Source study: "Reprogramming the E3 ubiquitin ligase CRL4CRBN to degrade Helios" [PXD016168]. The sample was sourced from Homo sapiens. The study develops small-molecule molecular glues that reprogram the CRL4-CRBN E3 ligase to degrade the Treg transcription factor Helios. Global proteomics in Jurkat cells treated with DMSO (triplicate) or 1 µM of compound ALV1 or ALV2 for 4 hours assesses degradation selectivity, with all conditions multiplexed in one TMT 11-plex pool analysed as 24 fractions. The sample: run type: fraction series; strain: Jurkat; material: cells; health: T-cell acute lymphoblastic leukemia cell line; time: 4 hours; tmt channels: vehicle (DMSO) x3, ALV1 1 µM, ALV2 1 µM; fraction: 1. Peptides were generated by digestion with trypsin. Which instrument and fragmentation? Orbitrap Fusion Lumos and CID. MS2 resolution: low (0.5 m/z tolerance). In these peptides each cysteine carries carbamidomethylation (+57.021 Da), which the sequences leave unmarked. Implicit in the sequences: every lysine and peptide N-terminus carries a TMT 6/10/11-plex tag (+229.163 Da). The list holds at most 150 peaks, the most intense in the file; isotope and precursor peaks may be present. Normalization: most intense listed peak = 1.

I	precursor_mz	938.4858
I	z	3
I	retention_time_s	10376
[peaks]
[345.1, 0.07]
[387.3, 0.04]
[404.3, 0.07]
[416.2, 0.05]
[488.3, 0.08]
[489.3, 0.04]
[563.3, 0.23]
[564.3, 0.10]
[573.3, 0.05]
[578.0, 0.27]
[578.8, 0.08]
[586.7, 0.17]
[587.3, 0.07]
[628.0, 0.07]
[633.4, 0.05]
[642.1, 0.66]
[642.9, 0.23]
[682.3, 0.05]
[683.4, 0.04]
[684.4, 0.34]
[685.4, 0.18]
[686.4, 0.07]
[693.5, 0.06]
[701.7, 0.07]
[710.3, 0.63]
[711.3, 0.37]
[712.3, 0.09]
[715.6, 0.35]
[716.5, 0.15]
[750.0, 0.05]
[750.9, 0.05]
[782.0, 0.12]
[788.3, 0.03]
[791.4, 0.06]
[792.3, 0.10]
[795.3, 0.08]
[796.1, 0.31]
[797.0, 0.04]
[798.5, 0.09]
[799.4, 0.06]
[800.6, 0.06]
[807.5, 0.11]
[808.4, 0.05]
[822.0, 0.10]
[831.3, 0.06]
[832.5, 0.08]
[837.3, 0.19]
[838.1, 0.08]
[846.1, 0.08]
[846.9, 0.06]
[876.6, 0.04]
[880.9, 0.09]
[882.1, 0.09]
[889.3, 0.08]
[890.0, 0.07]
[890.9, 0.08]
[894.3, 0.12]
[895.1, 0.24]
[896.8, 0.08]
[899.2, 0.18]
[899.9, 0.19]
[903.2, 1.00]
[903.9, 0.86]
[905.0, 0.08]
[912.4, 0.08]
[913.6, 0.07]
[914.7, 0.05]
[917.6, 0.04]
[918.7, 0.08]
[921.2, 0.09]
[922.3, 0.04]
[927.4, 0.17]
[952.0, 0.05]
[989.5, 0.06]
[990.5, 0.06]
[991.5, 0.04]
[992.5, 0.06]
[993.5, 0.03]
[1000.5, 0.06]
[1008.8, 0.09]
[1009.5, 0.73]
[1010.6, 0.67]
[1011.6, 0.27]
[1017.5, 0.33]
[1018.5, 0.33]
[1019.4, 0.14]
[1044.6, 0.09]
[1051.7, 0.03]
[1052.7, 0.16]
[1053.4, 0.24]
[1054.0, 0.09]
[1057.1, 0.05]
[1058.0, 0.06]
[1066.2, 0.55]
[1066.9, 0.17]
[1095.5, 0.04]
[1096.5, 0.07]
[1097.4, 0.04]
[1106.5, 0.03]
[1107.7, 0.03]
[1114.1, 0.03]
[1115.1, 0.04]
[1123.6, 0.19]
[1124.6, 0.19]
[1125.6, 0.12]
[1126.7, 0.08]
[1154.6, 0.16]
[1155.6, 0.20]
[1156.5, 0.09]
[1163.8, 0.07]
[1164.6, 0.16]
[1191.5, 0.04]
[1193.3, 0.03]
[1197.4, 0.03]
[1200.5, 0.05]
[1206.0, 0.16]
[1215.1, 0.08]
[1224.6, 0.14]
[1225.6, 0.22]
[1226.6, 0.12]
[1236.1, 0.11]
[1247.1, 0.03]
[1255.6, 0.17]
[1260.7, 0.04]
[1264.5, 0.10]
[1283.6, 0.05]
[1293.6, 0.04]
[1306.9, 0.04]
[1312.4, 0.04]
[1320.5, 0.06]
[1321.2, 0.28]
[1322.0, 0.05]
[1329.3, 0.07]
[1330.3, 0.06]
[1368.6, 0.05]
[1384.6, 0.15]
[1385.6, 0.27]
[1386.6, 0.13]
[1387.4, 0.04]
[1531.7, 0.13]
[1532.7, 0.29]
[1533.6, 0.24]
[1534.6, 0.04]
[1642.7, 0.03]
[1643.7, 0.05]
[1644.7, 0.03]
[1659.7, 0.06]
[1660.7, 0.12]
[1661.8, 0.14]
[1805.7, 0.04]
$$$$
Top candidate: DAFFPPLHQFCTNPNNPVTVIR
Match probability: 99%
Competing matches: n/a
PTMs: only the fixed ones
Theoretical neutral mass: 2812.4322 Da
Mass error: +1.2 ppm
Explained intensity: 36%
From protein: Lysine-specific demethylase 6A (KDM6A, O15550)
Observed mass: 2812.436 Da
Stretches of unproven order: P6-L7, V20-R22
Peak assignments: 345.1 b1; 387.3 y3; 416.2 b2; 488.3 y4; 563.3 b3; 564.3 b3 M+1; 578.0 b8 2+; 587.3 y5; 642.1 b9 2+; 684.4 y6; 685.4 y6 M+1; 710.3 b4; 711.3 b4 M+1; 715.6 b10 2+; 798.5 y7; 807.5 b5; 808.4 b5 M+1; 899.2 y15 2+; 903.2 b13 2+; 912.4 y8; 992.5 y9-NH3; 993.5 y9-NH3 M+1; 1008.8 b15 2+; 1009.5 y9; 1017.5 b7; 1052.7 y18 2+; 1114.1 b17 2+; 1123.6 y10; 1154.6 b8; 1224.6 y11; 1384.6 y12; 1531.7 y13; 1659.7 y14